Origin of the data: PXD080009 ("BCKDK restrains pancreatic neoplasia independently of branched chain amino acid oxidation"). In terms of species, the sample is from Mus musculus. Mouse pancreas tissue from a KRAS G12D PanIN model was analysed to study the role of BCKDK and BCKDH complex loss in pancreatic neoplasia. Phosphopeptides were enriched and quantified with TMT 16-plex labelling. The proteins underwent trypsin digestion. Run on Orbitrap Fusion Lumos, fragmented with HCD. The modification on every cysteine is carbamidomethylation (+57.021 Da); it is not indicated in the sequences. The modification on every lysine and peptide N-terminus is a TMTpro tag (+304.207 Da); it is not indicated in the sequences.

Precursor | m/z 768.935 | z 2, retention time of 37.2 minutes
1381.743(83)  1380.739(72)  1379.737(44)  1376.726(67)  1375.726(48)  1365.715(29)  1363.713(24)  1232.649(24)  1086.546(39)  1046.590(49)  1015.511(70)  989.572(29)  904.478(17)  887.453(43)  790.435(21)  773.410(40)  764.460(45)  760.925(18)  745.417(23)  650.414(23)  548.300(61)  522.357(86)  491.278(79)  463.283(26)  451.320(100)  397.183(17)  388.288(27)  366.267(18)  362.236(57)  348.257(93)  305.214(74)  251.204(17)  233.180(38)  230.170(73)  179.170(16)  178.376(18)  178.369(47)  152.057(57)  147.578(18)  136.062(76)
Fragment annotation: 305.21 (tag ion), 362.24 (b1), 397.18 (GPQN internal), 451.32 (y1), 463.28 (a2), 491.28 (b2), 522.36 (y2), 548.30 (b3), 650.41 (y3), 745.42 (a5), 764.46 (y4), 773.41 (b5), 887.45 (b6), 989.57 (y6), 1015.51 (b7), 1046.59 (y7), 1086.55 (b8)
Interpretation: GEGPQNQAK, 99%
Explained intensity: 48%
Backbone bonds with an ion: 7 of 8
Measured neutral mass: 1535.855 Da
Order not shown by the fragments: P4-Q5